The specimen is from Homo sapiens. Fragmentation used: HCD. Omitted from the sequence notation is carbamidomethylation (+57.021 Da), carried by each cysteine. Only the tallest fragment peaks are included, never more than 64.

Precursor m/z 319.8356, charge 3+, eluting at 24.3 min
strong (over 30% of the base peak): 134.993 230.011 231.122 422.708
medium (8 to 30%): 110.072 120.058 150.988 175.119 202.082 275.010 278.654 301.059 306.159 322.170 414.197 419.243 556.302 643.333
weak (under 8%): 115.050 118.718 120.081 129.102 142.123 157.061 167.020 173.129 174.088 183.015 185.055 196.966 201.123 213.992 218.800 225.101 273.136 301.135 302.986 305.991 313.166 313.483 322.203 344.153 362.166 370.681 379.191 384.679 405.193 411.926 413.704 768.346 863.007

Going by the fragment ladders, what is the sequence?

The precursor at m/z 319.8356 with charge 3+ has a neutral mass of 956.485 Da.

Here is the y series, read from the C-terminus and starting from water plus a proton (19.018):
y1 175.119: +156.101 = R
y2 306.159: +131.040 = M
y3 419.243: +113.084 = L/I
y4 556.302: +137.059 = H
y5 643.333: +87.031 = S
From the last y ion to the whole peptide (MH+): 314.16 = a gap that may be K + W (this step gives no order)

These steps get as far as <314.16>SHLMR, leaving the gaps open. I and L are not distinguished.

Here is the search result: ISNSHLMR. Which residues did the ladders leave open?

314.16 Da is ISN, whose residues add up to 314.159.
The peptide's calculated mass is 956.486 Da.

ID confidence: high
Annotated peaks:
ion	m/z
imm H	110.07
a2	173.13
SN-CO internal	174.09
y1	175.12
b2	201.12
SN internal	202.08
y4++	278.65
y2	306.16
y5-H2O++	313.17
y5++	322.17
y6-NH3++	370.68
y6++	379.19
y7-H2O++	413.70
y7-NH3++	414.20
y3	419.24
y7++	422.71
y4	556.30
y5	643.33